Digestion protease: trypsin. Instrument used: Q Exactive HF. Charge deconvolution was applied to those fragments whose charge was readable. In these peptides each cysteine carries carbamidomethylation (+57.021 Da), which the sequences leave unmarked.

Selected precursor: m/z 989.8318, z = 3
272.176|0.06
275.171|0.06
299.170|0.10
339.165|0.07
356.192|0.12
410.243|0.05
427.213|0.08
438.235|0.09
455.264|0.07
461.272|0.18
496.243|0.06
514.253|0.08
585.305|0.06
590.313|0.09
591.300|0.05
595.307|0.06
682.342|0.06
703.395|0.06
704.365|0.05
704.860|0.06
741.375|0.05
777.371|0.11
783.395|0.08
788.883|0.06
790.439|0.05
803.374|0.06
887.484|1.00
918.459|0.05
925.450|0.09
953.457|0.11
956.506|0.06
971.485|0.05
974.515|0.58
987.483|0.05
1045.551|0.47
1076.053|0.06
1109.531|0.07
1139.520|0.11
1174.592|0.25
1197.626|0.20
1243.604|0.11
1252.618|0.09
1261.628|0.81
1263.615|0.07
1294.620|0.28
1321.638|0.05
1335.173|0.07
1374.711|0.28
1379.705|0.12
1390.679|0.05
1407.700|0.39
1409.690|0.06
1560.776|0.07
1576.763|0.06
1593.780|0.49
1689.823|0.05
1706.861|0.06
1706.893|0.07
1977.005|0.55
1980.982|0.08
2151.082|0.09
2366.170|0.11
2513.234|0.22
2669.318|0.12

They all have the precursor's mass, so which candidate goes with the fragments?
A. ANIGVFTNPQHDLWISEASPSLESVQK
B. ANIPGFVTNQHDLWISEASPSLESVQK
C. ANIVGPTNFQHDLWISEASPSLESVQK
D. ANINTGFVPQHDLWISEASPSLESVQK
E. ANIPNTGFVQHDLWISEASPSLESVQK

Result: A, ANIGVFTNPQHDLWISEASPSLESVQK. In terms of matched b and y ions, the counts are 26 for A, 20 for B, 22 for C, 23 for D and 20 for E.

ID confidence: confident, 99%
Annotation: 275.171 (y2) | 461.272 (y4) | 590.313 (y5) | 703.395 (y6) | 790.439 (y7) | 887.484 (y8) | 974.515 (y9) | 1045.551 (y10) | 1174.592 (y11) | 1261.628 (y12) | 1374.711 (y13) | 1560.776 (y14) | 2151.082 (y19) | 1076.053 (y19²⁺) | 2366.170 (y21) | 2513.234 (y22) | 2669.318 (y24) | 1335.173 (y24²⁺) | 299.170 (b3) | 356.192 (b4) | 455.264 (b5) | 1294.620 (b12) | 1407.700 (b13) | 704.365 (b13²⁺) | 1593.780 (b14) | 1706.861 (b15) | 956.506 (y9-H2O) | 1243.604 (y12-H2O) | 339.165 (b4-NH3) | 438.235 (b5-NH3) | 585.305 (b6-NH3) | 1390.679 (b13-NH3) | 1576.763 (b14-NH3) | 788.883 (b14-NH3²⁺) | 1689.823 (b15-NH3) | 953.457 (b17-NH3²⁺) | 1379.705 (a13) | 514.253 (internal-PSLES) | 777.371 (internal-PQHDLW)